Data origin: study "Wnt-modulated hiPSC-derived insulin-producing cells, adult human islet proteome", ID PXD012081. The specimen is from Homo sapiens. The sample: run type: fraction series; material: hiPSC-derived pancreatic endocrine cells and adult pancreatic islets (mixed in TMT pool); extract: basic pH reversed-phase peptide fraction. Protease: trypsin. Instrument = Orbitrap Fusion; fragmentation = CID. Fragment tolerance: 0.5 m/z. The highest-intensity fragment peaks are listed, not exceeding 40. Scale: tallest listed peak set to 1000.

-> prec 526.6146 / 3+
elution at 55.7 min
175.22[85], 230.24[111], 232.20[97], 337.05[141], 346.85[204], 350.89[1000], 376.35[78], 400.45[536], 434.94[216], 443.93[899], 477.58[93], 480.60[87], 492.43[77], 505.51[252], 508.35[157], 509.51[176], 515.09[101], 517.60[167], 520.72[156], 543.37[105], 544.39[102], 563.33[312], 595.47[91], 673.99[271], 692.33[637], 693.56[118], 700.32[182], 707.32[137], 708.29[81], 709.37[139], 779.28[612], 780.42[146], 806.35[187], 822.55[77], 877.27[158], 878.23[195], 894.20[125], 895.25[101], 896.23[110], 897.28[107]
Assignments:
175.22  y1
232.20  y2
595.47  y5
692.33  y6
346.85  y6^2
779.28  y7
878.23  y8
508.35  y9^2
563.33  b3
700.32  b4
350.89  b4^2
400.45  b5^2
443.93  b6^2
492.43  b7^2
673.99  b10^2
434.94  b6-H2O^2
520.72  precursor-H2O^3
780.42  y7 isotope
Leading candidate: [TMT6plex]-YGLHVSPAYEGR
Posterior probability: 99%
Close rivals: nothing close
Mods: a TMT 6/10/11-plex tag on the N-terminus
Calculated mass: 1576.8201 Da
Mass error: +1.2 ppm
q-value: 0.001
Taxon: Homo sapiens
Measured neutral mass: 1576.822 Da
Order taken from the database: Y1-L3, A8-E10